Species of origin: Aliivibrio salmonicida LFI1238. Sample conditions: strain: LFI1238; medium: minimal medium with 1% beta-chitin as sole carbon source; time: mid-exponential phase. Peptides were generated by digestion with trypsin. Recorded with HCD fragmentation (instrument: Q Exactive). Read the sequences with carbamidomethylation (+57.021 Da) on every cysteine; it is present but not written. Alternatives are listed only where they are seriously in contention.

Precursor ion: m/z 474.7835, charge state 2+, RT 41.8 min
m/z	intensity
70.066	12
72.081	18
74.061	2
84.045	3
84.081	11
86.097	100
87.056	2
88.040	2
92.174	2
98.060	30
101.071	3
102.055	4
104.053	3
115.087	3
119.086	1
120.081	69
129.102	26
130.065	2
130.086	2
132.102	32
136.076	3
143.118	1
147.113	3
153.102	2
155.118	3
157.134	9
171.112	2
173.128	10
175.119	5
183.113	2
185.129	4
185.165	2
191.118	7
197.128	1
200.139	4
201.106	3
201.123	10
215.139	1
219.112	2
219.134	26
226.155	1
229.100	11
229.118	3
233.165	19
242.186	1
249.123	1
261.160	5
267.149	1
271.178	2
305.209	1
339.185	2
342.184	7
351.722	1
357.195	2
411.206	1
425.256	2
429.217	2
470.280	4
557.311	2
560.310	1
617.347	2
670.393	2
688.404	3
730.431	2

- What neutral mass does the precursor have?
  In daltons, 947.552, from (m/z − 1.00728) × 2.

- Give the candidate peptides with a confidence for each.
  1. FLKPMLSL | 99%

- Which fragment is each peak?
  70.066 = Imm-P; 84.081 = Imm-K-17; 86.097 = Imm-L/I; 104.053 = Imm-M; 120.081 = Imm-F; 132.102 = y1; 201.106 = int PM-28; 201.123 = y2-18; 219.134 = y2; 226.155 = int KP; 229.100 = int PM; 233.165 = a2; 242.186 = int LK; 261.160 = b2; 342.184 = int PML; 357.195 = int KPM; 429.217 = int PMLS; 470.280 = int LKPM; 560.310 = y5; 617.347 = b5; 670.393 = y6-18; 688.404 = y6; 730.431 = b6